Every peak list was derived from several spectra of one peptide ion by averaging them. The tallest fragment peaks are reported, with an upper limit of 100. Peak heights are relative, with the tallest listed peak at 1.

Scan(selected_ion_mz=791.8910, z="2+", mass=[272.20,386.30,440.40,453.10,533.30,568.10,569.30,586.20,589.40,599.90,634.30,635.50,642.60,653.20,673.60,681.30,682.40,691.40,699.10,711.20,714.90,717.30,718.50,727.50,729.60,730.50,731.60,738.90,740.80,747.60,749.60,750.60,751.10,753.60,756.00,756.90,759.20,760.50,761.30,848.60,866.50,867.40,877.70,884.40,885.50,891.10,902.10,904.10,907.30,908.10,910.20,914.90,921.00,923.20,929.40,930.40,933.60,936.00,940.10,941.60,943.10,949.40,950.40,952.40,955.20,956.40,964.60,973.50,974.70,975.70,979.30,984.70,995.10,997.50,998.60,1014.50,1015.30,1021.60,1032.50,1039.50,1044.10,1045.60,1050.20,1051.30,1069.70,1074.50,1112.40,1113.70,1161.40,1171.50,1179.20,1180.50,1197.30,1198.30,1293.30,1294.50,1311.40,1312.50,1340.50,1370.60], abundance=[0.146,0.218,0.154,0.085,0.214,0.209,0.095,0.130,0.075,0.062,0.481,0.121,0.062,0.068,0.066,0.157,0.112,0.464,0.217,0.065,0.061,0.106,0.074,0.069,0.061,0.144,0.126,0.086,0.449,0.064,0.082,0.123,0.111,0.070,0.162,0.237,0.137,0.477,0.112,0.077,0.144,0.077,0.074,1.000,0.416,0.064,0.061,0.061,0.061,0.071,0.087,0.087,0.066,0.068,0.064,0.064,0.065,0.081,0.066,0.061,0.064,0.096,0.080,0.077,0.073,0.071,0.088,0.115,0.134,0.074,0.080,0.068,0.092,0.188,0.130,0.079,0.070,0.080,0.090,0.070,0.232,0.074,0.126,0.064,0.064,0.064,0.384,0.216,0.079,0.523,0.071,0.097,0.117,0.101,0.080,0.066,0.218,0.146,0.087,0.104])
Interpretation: ELDIDISYTFNPR (confident, 99%)
Modified residues: none | Elemental formula: C71H107N17O24 | Source protein: Protein arginine N-methyltransferase 1 (rmt1, Q9URX7) | Protein positions: 312-324
Matched peaks:
m/z 272.20: y2
m/z 386.30: y3
m/z 533.30: y4
m/z 634.30: y5
m/z 884.40: y7
m/z 997.50: y8
m/z 1112.40: y9
m/z 1340.50: y11
m/z 727.50: y12^2+
m/z 586.20: b5
m/z 949.40: b8
m/z 1311.40: b11
m/z 453.10: b4-18
m/z 568.10: b5-18
m/z 681.30: b6-18
m/z 1032.50: b9-18
m/z 885.50: y7 iso1
m/z 998.60: y8 iso1
m/z 1312.50: b11 iso1

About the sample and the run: In terms of species, the sample is from Schizosaccharomyces pombe. Fragmentation method: CID. Low-resolution MS/MS; allow 0.5 m/z on fragment masses.